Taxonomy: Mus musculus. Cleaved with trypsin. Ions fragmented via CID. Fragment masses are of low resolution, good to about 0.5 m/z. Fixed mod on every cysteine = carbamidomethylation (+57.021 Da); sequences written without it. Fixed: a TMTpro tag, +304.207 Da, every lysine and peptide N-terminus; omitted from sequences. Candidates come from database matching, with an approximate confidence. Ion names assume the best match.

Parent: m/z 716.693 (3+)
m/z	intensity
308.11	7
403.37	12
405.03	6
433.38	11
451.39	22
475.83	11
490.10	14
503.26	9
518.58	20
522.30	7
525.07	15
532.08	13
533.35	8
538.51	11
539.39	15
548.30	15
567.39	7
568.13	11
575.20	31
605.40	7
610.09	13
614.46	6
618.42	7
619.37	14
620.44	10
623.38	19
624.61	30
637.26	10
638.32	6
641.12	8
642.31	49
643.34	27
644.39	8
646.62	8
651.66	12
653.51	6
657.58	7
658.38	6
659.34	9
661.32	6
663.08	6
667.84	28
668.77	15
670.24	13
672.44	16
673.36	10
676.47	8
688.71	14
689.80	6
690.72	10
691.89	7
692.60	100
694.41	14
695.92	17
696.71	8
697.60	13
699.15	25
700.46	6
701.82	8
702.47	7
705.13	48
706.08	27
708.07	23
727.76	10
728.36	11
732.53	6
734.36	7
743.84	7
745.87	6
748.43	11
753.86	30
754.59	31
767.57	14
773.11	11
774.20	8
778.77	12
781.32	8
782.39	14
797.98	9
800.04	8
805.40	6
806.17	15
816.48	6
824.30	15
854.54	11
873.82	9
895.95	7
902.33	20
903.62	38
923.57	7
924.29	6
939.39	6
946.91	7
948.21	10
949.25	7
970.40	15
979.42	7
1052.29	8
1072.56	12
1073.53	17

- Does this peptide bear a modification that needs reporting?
  Yes, the following: phosphorylation on S5.

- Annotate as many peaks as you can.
  902.33 → y8
1072.56 → y10
753.86 → y14++
642.31 → b3
782.39 → b12++
405.03 → b5-H3PO4++
433.38 → b6-H3PO4++
518.58 → b8-H3PO4++
575.20 → b9-H3PO4++
618.42 → b10-H3PO4++
948.21 → b16-H3PO4++
614.46 → a3
705.13 → y13++ or y14-H3PO4++

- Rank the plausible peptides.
  HSLPS[Phospho]GLGLSETQITSH (confidence 90%); else HS[Phospho]LPSGLGLSETQITSH (confidence 5%)

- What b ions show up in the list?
  b3 and b12.

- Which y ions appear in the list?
  y8, y10 and y14.

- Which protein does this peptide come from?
  Arfaptin-1 (Arfip1, G5E8V9), residues 35 to 51.

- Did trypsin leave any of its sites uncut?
  No site was missed.